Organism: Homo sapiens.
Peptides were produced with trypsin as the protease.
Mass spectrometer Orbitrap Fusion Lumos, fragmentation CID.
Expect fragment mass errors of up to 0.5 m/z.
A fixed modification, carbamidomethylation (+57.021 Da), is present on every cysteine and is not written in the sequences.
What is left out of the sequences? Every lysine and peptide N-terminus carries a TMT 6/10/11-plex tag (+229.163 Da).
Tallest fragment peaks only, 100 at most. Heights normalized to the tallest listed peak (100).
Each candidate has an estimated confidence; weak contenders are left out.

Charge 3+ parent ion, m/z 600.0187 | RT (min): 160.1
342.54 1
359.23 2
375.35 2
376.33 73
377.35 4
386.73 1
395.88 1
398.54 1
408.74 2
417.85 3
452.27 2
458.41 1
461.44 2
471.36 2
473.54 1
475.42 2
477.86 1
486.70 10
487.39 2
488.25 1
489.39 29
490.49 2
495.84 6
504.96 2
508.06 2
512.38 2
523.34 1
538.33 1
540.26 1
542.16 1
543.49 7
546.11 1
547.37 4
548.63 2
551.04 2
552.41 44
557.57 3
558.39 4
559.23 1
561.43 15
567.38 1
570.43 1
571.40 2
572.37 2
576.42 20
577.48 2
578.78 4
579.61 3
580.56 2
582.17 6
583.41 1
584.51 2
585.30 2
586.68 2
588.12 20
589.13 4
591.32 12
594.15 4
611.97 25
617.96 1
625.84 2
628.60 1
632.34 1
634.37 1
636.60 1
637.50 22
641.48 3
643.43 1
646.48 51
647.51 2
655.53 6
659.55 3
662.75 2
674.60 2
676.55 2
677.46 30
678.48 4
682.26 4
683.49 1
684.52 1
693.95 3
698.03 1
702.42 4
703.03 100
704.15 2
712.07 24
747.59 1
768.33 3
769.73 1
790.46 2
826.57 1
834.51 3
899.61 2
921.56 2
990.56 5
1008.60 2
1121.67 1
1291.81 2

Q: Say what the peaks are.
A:
ion	m/z
b_12-18^2	703.03
y_1	376.33
b_11-18^2	646.48
b_9-18^2	552.41
y_4	677.46
y_2	489.39
b_10^2	611.97
b_12^2	712.07
y_3	576.42
b_9^2	561.43
b_11^2	655.53
b_8-18^2	495.84
b_8-18	990.56
b_3	547.37
y_3-18	558.39
y_1 13C	377.35
y_4 13C	678.48
y_4-18	659.55
b_6	834.51
b_6^2	417.85
y_2 13C	490.49
b_7	921.56
b_8	1008.60
b_7^2	461.44
y_3 13C	577.48
y_3-18 13C	559.23

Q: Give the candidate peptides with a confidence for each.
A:
1) MSVSSLSSITSLK | high, 99%